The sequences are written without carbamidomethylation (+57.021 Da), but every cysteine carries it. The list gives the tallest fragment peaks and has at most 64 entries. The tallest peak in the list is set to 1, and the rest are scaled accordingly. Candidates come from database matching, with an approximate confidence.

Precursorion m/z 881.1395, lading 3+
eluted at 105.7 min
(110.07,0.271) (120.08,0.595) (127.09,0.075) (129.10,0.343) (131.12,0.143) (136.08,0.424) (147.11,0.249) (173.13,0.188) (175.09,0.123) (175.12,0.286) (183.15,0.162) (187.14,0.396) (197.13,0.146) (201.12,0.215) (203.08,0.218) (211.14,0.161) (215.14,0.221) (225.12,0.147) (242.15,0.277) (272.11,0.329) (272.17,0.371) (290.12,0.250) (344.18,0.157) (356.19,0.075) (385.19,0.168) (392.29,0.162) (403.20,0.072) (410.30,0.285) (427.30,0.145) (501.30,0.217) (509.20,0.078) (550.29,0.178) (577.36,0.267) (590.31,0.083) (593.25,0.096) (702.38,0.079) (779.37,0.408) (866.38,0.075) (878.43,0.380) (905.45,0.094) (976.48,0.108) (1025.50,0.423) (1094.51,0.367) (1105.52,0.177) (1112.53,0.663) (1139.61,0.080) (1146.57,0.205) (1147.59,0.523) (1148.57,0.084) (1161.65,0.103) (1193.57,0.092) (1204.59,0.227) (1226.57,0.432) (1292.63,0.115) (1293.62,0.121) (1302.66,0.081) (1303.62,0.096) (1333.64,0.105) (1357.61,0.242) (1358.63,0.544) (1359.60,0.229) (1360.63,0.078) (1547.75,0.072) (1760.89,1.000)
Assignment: LQNFISVHSLPLVVDFNQDTVQK [0.90]
Mods: none
Calculated monoisotopic mass: 2640.3912 Da
Mass error: +2.1 ppm
Bonds covered: 8 of 22
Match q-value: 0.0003
From protein: Protein disulfide-isomerase (LOC551435, A0A7M7SQD3)
Measured neutral mass: 2640.397 Da
Order not fixed by the main ion series: L1-Q2, F4-L10, P11-L12, D15-Q18, D19-Q22
Labelled peaks:
| m/z | ion |
|---|---|
| 110.07 | H immonium |
| 120.08 | F immonium |
| 129.10 | y1-H2O |
| 147.11 | y1 |
| 225.12 | b2-NH3 |
| 242.15 | b2 |
| 356.19 | b3 |
| 590.31 | y5 |
| 1094.51 | y9 |
| 1139.61 | b10 |
| 1193.57 | y10 |
| 1292.63 | y11 |

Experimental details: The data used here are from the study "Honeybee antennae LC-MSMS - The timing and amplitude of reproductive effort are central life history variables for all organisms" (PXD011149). Organism(s): Apis mellifera. The protease here was trypsin. Acquisition instrument: Q Exactive.